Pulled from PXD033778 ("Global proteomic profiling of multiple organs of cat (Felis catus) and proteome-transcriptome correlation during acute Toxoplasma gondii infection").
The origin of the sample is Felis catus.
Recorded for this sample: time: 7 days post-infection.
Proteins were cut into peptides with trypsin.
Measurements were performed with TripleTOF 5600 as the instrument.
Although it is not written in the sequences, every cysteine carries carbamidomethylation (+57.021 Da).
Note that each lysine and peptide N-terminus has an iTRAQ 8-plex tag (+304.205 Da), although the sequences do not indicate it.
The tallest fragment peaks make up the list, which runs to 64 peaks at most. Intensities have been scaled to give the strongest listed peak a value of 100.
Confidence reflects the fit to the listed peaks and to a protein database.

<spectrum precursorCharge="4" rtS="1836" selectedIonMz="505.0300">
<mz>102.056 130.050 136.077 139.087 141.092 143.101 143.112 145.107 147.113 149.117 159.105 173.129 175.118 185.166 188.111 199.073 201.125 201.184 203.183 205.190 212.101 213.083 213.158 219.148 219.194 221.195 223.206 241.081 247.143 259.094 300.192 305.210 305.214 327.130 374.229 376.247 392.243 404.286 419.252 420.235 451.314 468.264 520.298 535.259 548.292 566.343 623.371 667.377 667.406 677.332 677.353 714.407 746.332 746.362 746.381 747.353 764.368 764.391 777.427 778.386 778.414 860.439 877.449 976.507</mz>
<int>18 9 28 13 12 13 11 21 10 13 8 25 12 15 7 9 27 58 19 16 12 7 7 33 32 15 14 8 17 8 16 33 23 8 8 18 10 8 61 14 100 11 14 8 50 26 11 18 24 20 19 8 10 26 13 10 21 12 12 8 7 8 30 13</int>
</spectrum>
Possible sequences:
- NEESLVFVQTDK - very high, 99%
Modified residues: only the fixed ones
Formula: C75[13C]14H145N21[15N]2O29
What each peak is:
ion	m/z
y1	451.314
y2	566.343
y3	667.377
b1	419.252
b2	548.292
b3	677.332
b4	764.368
b5	877.449
b6	976.507
y4-H2O	777.427
y4-NH3	778.414
b4-H2O	746.362
b4-NH3	747.353
a2	520.298
internal SLV	300.192
tag ion	305.210